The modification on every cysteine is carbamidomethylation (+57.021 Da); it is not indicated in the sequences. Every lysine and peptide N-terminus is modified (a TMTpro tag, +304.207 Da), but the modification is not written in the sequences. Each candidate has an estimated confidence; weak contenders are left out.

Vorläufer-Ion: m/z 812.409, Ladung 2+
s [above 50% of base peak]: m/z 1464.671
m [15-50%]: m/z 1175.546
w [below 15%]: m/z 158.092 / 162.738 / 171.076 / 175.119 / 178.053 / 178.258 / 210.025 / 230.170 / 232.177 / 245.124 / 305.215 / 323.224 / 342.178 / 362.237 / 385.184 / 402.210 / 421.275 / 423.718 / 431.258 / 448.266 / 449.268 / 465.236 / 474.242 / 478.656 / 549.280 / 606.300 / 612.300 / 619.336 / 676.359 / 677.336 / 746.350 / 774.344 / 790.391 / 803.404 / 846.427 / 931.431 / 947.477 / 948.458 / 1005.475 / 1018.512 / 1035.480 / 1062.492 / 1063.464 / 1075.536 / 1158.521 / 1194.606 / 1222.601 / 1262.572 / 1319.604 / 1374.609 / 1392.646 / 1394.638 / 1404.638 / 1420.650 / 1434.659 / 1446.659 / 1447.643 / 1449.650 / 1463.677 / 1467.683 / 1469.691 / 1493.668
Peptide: GSP[Oxidation]GGP[Oxidation]GTAGFP[Oxidation]GGR, likely
Neutral mass: 1622.803 Da
Peak labels:
175.119: y1
402.210: y4
549.280: y5
606.300: y6
677.336: y7
948.458: y10
1005.475: y11
1062.492: y12
1175.546: y13
1262.572: y14
362.237: b1
449.268: b2
619.336: b4
676.359: b5
846.427: b7
947.477: b8
1018.512: b9
1075.536: b10
1222.601: b11
158.092: y1-NH3
385.184: y4-NH3
931.431: y10-NH3
1158.521: y13-NH3
431.258: b2-H2O
421.275: a2
1194.606: a11
803.404: prec-H2O²⁺
305.215: tag ion

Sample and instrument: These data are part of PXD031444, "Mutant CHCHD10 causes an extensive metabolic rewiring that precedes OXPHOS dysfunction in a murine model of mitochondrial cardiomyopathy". In terms of species, the sample is from Mus musculus. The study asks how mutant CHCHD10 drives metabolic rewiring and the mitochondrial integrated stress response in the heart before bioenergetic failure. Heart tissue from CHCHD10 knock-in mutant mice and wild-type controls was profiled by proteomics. Recorded for this sample: material: heart. Digestion enzyme: trypsin. Note that the data were acquired on Orbitrap Fusion Lumos with HCD fragmentation.